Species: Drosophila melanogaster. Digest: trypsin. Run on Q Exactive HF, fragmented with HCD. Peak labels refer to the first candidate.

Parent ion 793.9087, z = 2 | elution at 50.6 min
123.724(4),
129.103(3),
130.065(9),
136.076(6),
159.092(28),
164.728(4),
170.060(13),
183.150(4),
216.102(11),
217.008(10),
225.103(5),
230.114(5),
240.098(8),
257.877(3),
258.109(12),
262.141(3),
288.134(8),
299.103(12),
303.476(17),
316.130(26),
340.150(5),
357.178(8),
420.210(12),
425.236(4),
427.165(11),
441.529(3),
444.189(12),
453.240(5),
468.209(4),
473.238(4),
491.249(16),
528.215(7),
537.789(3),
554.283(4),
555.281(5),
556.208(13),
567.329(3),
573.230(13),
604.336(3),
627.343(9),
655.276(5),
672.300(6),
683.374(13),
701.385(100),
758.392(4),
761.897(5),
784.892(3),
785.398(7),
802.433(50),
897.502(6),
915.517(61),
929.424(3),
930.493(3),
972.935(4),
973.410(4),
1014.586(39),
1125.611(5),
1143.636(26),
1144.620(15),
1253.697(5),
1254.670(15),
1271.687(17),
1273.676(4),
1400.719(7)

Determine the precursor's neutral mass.
1585.803 Da, found by subtracting 1.00728 from the m/z and multiplying the difference by 2.

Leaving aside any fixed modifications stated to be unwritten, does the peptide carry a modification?
No, nothing to report.

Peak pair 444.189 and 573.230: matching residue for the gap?
The spacing of 129.041 matches glutamate (E), whose residue mass is 129.043.

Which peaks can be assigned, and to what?
y(2) 262.141, y(4) 420.210, y(5) 491.249, y(6) 604.336, y(7) 701.385, y(8) 802.433, y(9) 915.517, y(10) 1014.586, y(11) 1143.636, y(12) 1271.687, y(13) 1400.719, b(2) 316.130, b(3) 444.189, b(4) 573.230, b(5) 672.300, y(1)-H2O 129.103, y(5)-H2O 473.238, y(7)-H2O 683.374, y(9)-H2O 897.502, y(11)-H2O 1125.611, y(12)-NH3 1254.670, y(12)-H2O++ 627.343, b(3)-NH3 427.165, b(4)-NH3 556.208, b(5)-NH3 655.276, a(2) 288.134, int AGT 230.114, int EQ-H2O 240.098, int EQ 258.109, int QEV 357.178, int PLAGTD 555.281, Imm-W 159.092

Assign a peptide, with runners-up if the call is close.
WEQEVLTPLAGTDK (high, 99%)

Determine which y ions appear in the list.
y2, y4, y5, y6, y7, y8, y9, y10, y11, y12 and y13.

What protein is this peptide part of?
Mannose-1-phosphate guanylyltransferase regulatory subunit alpha (Gmppa, Q8SXU3), residues 231 to 244.

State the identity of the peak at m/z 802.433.
The ion y(8) gives the peak at m/z 802.433; it corresponds to the last 8 residues (TPLAGTDK), charge 1+.

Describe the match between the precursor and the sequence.
The theoretical m/z is 793.9067, which gives an error of +2.6 ppm.